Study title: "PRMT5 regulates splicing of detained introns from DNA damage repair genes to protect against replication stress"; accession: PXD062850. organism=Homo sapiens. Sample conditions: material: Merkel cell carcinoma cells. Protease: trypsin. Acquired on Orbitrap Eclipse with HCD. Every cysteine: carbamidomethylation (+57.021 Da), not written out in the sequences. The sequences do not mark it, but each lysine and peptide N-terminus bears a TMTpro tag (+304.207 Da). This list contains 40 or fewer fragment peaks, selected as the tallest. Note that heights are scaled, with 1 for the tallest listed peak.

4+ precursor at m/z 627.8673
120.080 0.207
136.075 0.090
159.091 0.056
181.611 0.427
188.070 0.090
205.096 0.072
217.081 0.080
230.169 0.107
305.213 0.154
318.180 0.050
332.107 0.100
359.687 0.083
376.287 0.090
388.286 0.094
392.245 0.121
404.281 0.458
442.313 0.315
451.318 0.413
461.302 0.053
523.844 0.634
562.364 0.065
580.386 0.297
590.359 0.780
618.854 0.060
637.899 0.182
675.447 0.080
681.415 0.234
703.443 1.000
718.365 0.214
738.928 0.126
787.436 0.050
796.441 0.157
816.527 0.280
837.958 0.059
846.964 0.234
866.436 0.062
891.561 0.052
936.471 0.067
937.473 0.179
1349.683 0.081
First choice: VWILTDDSDIYKK
Probability correct: 99%
Elemental formula: C98[13C]21H189N19[15N]6O32; Calculated monoisotopic mass: 2507.4457 Da; Error: -2.2 ppm; Share of listed intensity explained: 76%; Cleavages seen: 12 of 12; Precursor neutral mass: 2507.440 Da; Order not fixed by the main ion series: none
Ions assigned: 136.075: imm. Y; 159.091: imm. W; 217.081: internal-TD; 305.213: cleaved tag; 332.107: internal-TDD; 376.287: a1+; 404.281: b1+; 442.313: y2++; 451.318: y1+; 523.844: y3++; 562.364: a2+; 580.386: y4++; 590.359: b2+; 637.899: y5++; 675.447: a3+; 681.415: y6++; 703.443: b3+; 738.928: y7++; 787.436: y8-H2O++; 796.441: y8++; 816.527: b4+; 837.958: y9-H2O++; 846.964: y9++; 1349.683: b9+